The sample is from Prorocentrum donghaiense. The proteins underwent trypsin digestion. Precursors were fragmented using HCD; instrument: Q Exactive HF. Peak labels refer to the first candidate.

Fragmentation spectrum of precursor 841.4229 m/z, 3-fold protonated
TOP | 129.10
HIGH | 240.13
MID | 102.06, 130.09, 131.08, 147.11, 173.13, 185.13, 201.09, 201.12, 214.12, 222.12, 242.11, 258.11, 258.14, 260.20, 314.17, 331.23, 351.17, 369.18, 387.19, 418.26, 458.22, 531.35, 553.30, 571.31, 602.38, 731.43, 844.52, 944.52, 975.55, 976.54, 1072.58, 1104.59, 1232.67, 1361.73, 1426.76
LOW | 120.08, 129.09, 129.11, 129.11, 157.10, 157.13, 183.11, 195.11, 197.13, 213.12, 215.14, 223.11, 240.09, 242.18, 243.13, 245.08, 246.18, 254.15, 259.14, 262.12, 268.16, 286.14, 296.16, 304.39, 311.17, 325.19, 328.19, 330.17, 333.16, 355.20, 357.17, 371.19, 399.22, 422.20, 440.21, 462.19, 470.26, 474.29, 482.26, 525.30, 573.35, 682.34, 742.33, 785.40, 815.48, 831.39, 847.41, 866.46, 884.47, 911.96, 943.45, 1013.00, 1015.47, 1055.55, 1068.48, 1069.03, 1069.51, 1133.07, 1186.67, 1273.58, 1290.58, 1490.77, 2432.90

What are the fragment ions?
y1-H2O (129.10) | b2-H2O (240.13) | y1 (147.11) | b3 (387.19) | y4 (418.26) | b3-H2O (369.18) | y1-NH3 (130.09) | y2 (260.20) | y10 (1104.59) | b2 (258.14) | y9 (975.55) | internal LA (185.13) | y8 (844.52) | y7 (731.43) | y6 (602.38) | a1 (102.06) | b5-H2O (553.30) | y3 (331.23) | internal AE (201.09) | y4-NH3++ (201.12) | b5 (571.31) | internal ELA (314.17) | y5 (531.35) | y12 (1361.73) | y11 (1232.67) | internal AEEK (458.22) | b4-H2O (482.26) | Imm-F (120.08) | internal FN (262.12) | internal EL (243.13) | internal FNA (333.16) | b6-H2O (682.34) | b11-NH3 (1273.58) | internal EL-CO (215.14) | internal LA-CO (157.13) | y16++ (911.96) | y2-H2O (242.18) | internal ELA-H2O (296.16) | b7 (847.41) | y20++ (1133.07) | y13 (1490.77) | b11 (1290.58) | b9-NH3 (1015.47) | b8-H2O (943.45)

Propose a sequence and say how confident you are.
EKELAEFNAEEKEMLEAISALK [90%]

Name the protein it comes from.
Uncharacterized protein (PCOR1329_LOCUS49446, A0ABN9UNB3, Prorocentrum cordatum), residues 66 to 87.

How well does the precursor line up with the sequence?
Error in ppm: -6.1 (calculated m/z 841.4280).

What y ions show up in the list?
y1, y2, y3, y4, y5, y6, y7, y8, y9, y10, y11, y12, y13, y16 and y20.